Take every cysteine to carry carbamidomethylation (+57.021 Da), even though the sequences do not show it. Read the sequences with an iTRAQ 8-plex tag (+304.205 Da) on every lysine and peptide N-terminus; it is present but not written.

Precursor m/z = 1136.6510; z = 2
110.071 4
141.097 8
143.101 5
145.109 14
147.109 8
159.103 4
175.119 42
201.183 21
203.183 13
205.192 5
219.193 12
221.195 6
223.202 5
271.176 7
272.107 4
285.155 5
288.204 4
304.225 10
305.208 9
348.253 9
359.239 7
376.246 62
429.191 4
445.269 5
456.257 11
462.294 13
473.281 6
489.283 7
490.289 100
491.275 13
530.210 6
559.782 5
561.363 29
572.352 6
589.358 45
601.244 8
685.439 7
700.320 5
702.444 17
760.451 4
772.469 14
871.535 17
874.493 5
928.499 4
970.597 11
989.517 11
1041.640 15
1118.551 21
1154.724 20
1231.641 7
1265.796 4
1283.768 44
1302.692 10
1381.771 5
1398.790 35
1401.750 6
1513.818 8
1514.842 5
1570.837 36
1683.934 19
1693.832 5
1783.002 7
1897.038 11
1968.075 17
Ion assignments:
175.119: y(1) +R
288.204: y(2) +L
359.239: y(3) +A
473.281: y(4) +N
572.352: y(5) +V
685.439: y(6) +L
772.469: y(7) +S
871.535: y(8) +V
970.597: y(9) +V
1041.640: y(10) +A
1154.724: y(11) +L
1283.768: y(12) +E
1398.790: y(13) +D
1513.818: y(14) +D
1570.837: y(15) +G
1683.934: y(16) +L
1783.002: y(17) +V
1897.038: y(18) +N
376.246: b(1) +A
490.289: b(2) +N
589.358: b(3) +V
702.444: b(4) +L
874.493: b(6) +GD
989.517: b(7) +D
1118.551: b(8) +E
1231.641: b(9) +L
1302.692: b(10) +A
1401.750: b(11) +V
271.176: y(2)-NH3
456.257: y(4)-NH3
1381.771: y(13)-NH3
1968.075: b(17)-NH3
348.253: a(1)
462.294: a(2)
561.363: a(3)
285.155: VNA internal
Possible sequences: {"ANVLGDDELAVVSLVNALR": "confident, 99%"}
Modifications: only the fixed ones | Chemical formula: C92[13C]7H170N27[15N]O32 | Theoretical neutral mass: 2271.2741 Da | Precursor mass error: +5.9 ppm | Species: Phaeodactylum tricornutum | Order not fixed by the main ion series: none

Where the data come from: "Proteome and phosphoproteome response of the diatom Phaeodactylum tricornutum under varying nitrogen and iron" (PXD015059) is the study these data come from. The sample comes from Phaeodactylum tricornutum. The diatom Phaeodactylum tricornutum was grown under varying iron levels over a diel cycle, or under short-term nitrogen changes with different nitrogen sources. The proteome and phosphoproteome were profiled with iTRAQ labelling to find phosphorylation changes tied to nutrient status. Sample details: material: cells. Digestion protease: trypsin. Acquired on LTQ Orbitrap Velos.